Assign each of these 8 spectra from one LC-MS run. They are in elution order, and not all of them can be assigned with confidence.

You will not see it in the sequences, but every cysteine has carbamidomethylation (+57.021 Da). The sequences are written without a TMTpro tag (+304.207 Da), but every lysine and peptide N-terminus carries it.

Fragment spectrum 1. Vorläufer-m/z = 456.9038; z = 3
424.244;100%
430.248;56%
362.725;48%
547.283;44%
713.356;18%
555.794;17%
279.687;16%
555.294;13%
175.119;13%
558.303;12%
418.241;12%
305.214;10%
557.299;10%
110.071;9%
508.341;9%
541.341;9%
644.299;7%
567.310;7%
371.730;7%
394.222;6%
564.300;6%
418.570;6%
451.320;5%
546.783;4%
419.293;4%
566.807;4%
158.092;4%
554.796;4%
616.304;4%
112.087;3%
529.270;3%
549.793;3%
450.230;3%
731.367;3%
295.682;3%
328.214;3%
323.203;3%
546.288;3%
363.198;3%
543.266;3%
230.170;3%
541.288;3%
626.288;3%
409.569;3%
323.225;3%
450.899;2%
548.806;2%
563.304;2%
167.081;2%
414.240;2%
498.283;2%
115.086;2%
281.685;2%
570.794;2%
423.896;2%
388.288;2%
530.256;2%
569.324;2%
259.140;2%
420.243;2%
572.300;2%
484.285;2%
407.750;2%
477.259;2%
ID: PRPS(+79.97)PSSTR (near certain, 99%)
Modified residues: phosphorylation on S4; Chemical formula: C48[13C]7H95N16[15N]2O20P; Bond coverage: 6 of 8
What each peak is:
- p-H3PO4³⁺, 424.244
- b4-H3PO4²⁺, 362.725
- y5, 547.283
- y7-H3PO4, 713.356
- b2²⁺, 279.687
- y1, 175.119
- cleaved tag, 305.214
- b2-NH3, 541.341
- y1-NH3, 158.092
- y6-H3PO4, 616.304
- immonium R-NH3, 112.087
- y5-H2O, 529.270
- y4, 450.230
- b3²⁺, 328.214
- y3, 363.198
- p-H2O³⁺, 450.899
- b8-H3PO4²⁺, 548.806
- b7-H3PO4²⁺, 498.283
- y5-NH3, 530.256
- y2-NH3, 259.140

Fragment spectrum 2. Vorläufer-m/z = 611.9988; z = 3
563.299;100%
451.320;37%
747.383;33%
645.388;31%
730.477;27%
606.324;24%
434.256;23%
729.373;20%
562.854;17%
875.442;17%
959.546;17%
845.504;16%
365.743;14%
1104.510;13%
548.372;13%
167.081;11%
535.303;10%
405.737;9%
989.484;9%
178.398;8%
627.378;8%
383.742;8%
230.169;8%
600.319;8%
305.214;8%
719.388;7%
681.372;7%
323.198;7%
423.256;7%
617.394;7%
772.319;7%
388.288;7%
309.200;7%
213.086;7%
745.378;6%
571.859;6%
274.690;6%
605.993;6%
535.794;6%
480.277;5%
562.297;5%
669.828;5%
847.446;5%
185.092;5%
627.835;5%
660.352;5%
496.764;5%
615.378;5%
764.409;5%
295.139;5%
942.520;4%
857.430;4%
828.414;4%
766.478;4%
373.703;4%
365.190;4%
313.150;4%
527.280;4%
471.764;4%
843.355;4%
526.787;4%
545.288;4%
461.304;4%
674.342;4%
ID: EEPSQNDIS(-18.01)PK (very likely, 90%)
Modified residues: dehydration on S9; Chemical formula: C67[13C]14H130N16[15N]4O27; Bond coverage: 10 of 10
What each peak is:
- b2, 563.299
- y1, 451.320
- b4, 747.383
- y4, 730.477
- p-NH3³⁺, 606.324
- b1, 434.256
- b4-H2O, 729.373
- b5, 875.442
- y6, 959.546
- y5, 845.504
- y4²⁺, 365.743
- b7, 1104.510
- y2, 548.372
- int(S(-18.01)P), 167.081
- a2, 535.303
- b6, 989.484
- cleaved tag, 305.214
- a4, 719.388
- y5²⁺, 423.256
- y3, 617.394
- y3²⁺, 309.200
- y2²⁺, 274.690
- p-H2O³⁺, 605.993
- y7-NH3²⁺, 535.794
- y6²⁺, 480.277
- a5, 847.446
- int(PS), 185.092
- y9-NH3²⁺, 627.835
- b3, 660.352
- int(PSQ-H2O), 295.139
- y6-NH3, 942.520
- b5-H2O, 857.430
- int(PSQ), 313.150
- y6-NH3²⁺, 471.764
- b2-H2O, 545.288

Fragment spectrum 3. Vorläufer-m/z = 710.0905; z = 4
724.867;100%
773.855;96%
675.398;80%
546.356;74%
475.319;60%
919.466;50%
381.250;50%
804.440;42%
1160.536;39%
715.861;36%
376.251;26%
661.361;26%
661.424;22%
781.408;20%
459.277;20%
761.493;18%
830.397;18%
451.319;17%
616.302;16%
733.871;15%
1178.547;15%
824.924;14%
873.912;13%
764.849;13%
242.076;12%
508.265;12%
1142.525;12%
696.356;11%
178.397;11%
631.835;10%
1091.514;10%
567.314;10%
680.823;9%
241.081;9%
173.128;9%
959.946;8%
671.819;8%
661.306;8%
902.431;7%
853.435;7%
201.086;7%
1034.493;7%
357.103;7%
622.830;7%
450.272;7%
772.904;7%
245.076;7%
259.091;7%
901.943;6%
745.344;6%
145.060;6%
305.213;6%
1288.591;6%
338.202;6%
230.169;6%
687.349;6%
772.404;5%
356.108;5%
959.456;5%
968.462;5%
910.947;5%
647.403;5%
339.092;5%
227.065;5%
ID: AVAEEDN(+0.98)GSIGEETDS(+79.97)SPGRK (very likely, 90%)
Modified residues: deamidation on N7 and phosphorylation on S16; Chemical formula: C101[13C]14H188N27[15N]4O49P; Bond coverage: 16 of 20
What each peak is:
- y11-H3PO4²⁺, 724.867
- y11²⁺, 773.855
- b4, 675.398
- b3, 546.356
- b2, 475.319
- b6, 919.466
- y4²⁺, 381.250
- b5, 804.440
- b9-H2O, 1160.536
- b1, 376.251
- y12-H3PO4²⁺, 781.408
- y6-H3PO4²⁺, 459.277
- y4, 761.493
- y12²⁺, 830.397
- y1, 451.319
- y8²⁺, 616.302
- b9, 1178.547
- y13-H3PO4²⁺, 824.924
- y13²⁺, 873.912
- y11-H2O²⁺, 764.849
- y6²⁺, 508.265
- y10-H3PO4²⁺, 696.356
- y9-H3PO4²⁺, 631.835
- b8, 1091.514
- y8-H3PO4²⁺, 567.314
- y9²⁺, 680.823
- int(EE-H2O), 241.081
- y9-H2O²⁺, 671.819
- y14²⁺, 902.431
- y14-H3PO4²⁺, 853.435
- int(AE), 201.086
- b7, 1034.493
- int(ED), 245.076
- int(EE), 259.091
- y10²⁺, 745.344
- int(GS), 145.060
- cleaved tag, 305.213
- y16-H3PO4²⁺, 968.462
- y15-H3PO4²⁺, 910.947
- a4, 647.403
- int(ED-H2O), 227.065

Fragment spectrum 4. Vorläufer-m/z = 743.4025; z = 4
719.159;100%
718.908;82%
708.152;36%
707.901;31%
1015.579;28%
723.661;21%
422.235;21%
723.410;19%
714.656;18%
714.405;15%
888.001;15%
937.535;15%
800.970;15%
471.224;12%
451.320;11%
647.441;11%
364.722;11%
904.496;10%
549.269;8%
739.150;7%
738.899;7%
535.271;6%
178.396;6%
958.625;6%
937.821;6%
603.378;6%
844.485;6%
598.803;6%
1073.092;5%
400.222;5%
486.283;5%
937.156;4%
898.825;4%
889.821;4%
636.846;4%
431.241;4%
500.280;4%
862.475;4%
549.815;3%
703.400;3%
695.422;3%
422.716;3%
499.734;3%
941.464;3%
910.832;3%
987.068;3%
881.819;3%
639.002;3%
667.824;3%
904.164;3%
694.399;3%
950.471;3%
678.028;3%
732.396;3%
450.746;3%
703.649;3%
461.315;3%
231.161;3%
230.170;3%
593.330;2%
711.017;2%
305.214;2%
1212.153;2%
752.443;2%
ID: RPTS(+79.97)N(+0.98)GVVSSPNSTSRPTLPVK (very likely, 90%)
Modified residues: phosphorylation on S4 and deamidation on N5; Chemical formula: C112[13C]14H215N32[15N]4O43P; Bond coverage: 13 of 21
What each peak is:
- p-H3PO4⁴⁺+i, 719.159
- p-H3PO4⁴⁺, 718.908
- y17²⁺, 1015.579
- b5-H3PO4²⁺, 422.235
- y14²⁺, 888.001
- y15²⁺, 937.535
- y12²⁺, 800.970
- b5²⁺, 471.224
- y1, 451.320
- y3, 647.441
- b4-H3PO4²⁺, 364.722
- b7²⁺, 549.269
- p-NH3⁴⁺, 739.150
- p-H2O⁴⁺, 738.899
- y6, 958.625
- y13²⁺, 844.485
- b8²⁺, 598.803
- y18²⁺, 1073.092
- b10-H3PO4²⁺, 636.846
- b7-H3PO4²⁺, 500.280
- b8-H3PO4²⁺, 549.815
- y10²⁺, 695.422
- b6²⁺, 499.734
- y16²⁺, 987.068
- b6-H3PO4²⁺, 450.746
- b1, 461.315
- b1²⁺, 231.161
- b9-H3PO4²⁺, 593.330
- cleaved tag, 305.214
- y11²⁺, 752.443

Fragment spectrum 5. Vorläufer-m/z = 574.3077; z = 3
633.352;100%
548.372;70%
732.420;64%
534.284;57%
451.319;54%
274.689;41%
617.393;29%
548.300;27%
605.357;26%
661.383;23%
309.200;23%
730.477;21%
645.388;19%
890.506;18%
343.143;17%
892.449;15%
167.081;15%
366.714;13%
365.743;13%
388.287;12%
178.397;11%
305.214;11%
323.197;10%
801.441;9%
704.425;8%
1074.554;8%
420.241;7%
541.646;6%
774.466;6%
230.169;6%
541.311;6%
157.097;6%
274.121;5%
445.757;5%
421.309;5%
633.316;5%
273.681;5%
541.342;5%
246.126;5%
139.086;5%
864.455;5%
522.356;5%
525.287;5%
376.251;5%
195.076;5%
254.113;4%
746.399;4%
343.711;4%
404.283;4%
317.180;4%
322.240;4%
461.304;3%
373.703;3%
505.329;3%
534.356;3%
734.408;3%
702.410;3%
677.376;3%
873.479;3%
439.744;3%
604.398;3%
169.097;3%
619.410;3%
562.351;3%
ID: DNVVCLS(+79.97)PK selected as M+1 (near certain, 99%)
Modified residues: phosphorylation on S7; Chemical formula: C59[13C]14H125N14[15N]4O24PS; Bond coverage: 7 of 8
What each peak is:
- b3, 633.352
- y2, 548.372
- b4, 732.420
- b2, 534.284
- y1, 451.319
- y2²⁺, 274.689
- y3-H3PO4, 617.393
- a3, 605.357
- y3-H3PO4²⁺, 309.200
- y4-H3PO4, 730.477
- y5-H3PO4, 890.506
- b5, 892.449
- y4-H3PO4²⁺, 365.743
- cleaved tag, 305.214
- a4, 704.425
- b7-H3PO4, 1074.554
- b1, 420.241
- p-H3PO4³⁺+i, 541.646
- p-H3PO4³⁺, 541.311
- int(CL), 274.121
- y5-H3PO4²⁺, 445.757
- int(CL-CO), 246.126
- a5, 864.455

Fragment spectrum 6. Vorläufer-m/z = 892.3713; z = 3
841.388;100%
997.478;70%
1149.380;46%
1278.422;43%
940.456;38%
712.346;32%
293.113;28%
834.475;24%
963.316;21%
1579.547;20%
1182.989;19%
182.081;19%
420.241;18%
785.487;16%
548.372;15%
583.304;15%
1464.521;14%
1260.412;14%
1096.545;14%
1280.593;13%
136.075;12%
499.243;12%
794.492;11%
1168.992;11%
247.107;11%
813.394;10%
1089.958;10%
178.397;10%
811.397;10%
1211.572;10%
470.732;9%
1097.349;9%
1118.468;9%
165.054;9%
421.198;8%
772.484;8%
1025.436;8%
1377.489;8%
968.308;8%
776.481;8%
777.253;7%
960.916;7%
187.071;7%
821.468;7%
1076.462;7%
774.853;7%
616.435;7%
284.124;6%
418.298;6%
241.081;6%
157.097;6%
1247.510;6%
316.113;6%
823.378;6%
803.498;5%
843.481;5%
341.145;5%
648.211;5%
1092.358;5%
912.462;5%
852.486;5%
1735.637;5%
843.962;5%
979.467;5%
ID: unassigned

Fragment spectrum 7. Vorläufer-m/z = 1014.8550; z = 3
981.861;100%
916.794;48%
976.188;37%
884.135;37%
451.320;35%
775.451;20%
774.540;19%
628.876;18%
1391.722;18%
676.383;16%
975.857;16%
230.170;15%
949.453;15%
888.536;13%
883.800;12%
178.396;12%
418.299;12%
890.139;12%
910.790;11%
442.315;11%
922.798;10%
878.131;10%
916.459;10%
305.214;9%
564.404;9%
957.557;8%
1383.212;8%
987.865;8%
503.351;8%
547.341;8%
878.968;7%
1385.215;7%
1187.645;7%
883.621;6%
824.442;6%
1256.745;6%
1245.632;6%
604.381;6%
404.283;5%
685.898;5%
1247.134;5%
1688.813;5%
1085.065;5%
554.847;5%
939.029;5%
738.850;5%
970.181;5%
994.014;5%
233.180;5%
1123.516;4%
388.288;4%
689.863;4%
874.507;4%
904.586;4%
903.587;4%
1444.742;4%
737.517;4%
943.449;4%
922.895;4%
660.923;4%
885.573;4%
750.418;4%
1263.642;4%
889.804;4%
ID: LEEVLS(+79.97)TEGAEENGNSDKK selected as M+1 (very likely, 95%)
Modified residues: phosphorylation on S6; Chemical formula: C107[13C]21H213N26[15N]6O49P; Bond coverage: 12 of 18
What each peak is:
- p-H3PO4³⁺, 981.861
- y1, 451.320
- b4, 775.451
- y6²⁺, 628.876
- b3, 676.383
- b5, 888.536
- b1, 418.299
- y2²⁺, 442.315
- cleaved tag, 305.214
- b6-H3PO4, 957.557
- b2, 547.341
- y11²⁺, 878.968
- b8-H3PO4, 1187.645
- y2, 883.621
- y6, 1256.745
- y7²⁺, 685.898
- b18-H3PO4²⁺, 1247.134
- y15-H3PO4²⁺, 1085.065
- y13²⁺, 994.014
- b11-H3PO4, 1444.742
- y8²⁺, 750.418
- y18-H3PO4²⁺, 1263.642

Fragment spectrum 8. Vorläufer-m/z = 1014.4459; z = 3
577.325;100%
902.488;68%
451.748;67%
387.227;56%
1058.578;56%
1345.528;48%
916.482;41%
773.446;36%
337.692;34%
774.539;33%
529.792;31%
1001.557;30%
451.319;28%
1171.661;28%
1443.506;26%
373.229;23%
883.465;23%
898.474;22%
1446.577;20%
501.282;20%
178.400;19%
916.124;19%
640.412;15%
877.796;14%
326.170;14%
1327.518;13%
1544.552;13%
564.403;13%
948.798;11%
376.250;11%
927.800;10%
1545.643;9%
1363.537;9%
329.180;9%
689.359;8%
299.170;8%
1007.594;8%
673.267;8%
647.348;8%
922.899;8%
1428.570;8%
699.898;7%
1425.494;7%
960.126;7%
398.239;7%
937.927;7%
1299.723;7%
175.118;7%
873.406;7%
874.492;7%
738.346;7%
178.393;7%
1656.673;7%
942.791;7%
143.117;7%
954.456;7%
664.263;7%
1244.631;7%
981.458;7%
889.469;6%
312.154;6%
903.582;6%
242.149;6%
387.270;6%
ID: ASNPVEVGIQVTPEDDDCLS(+79.97)TSS(+79.97)R selected as M+1 (long shot, 15%); or ASNPVEVGIQVTPEDDDCLS(+79.97)TS(+79.97)SR selected as M+1 (long shot, 15%); or ASNPVEVGIQVTPEDDDCLS(+79.97)T(+79.97)SSR selected as M+1 (long shot, 10%); or ASNPVEVGIQVT(+79.97)PEDDDCLS(+79.97)TSSR selected as M+1 (long shot, 10%)
What each peak is (best match):
- b3, 577.325
- b6, 902.488
- b8, 1058.578
- b5, 773.446
- b7, 1001.557
- b9, 1171.661
- y12-H3PO4, 1443.506
- int(PVE), 326.170
- y13-H3PO4, 1544.552
- b1, 376.250
- int(QVT), 329.180
- int(GIQ), 299.170
- int(VGIQ), 398.239
- b10, 1299.723
- y1, 175.118
- a6, 874.492
- p-H3PO4³⁺, 981.458

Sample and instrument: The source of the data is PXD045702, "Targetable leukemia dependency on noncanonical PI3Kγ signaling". The sample was sourced from Homo sapiens. Recorded for this sample: extract: phosphopeptide enrichment (Fe-NTA). Digested with trypsin. MS/MS on Orbitrap Fusion Lumos, fragmentation by HCD.